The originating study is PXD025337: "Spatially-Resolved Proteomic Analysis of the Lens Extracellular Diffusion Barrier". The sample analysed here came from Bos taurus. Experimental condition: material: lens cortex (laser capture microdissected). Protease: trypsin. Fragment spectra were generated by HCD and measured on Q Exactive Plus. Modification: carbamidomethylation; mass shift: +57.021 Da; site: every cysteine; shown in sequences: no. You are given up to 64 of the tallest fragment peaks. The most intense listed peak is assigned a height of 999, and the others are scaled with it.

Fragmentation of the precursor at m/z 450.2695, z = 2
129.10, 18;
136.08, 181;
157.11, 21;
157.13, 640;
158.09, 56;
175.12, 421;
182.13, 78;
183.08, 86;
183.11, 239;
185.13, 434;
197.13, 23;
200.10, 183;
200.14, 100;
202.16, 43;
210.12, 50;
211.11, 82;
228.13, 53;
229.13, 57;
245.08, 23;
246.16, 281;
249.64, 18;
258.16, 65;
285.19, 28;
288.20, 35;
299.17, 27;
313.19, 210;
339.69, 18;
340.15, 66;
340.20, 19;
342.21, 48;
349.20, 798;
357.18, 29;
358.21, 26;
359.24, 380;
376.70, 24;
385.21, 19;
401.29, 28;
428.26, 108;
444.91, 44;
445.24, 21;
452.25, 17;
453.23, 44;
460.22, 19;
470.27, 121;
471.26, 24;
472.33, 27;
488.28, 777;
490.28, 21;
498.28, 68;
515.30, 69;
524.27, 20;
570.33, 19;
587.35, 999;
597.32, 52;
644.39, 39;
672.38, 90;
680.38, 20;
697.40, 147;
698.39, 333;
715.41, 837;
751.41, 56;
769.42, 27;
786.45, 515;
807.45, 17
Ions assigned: y1 at 175.12; y2 at 246.16; y3 at 359.24; y4 at 488.28; y5 at 587.35; y6 at 715.41; y6^2 at 358.21; y7 at 786.45; b2 at 185.13; b3 at 313.19; y1-H2O at 157.11; y1-NH3 at 158.09; y2-NH3 at 229.13; y3-NH3 at 342.21; y4-H2O at 470.27; y5-NH3 at 570.33; y6-H2O at 697.40; y6-NH3 at 698.39; y6-H2O^2 at 349.20; y7-NH3 at 769.42; y7-NH3^2 at 385.21; b5-NH3 at 524.27; a2 at 157.13; a3 at 285.19; internal AQ at 200.10; internal QV-CO at 200.14; internal QV at 228.13; internal AQV at 299.17; internal QVE at 357.18
ID: LAQVELAR (0.99)
Modified residues: none
Elemental formula: C39H70N12O12
Precursor error: +0.9 ppm
Bond coverage: 7 of 7
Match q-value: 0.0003
Source protein: Galectin (GRIFIN, E1BEM8)
Organism: Bos taurus
Observed mass: 898.524 Da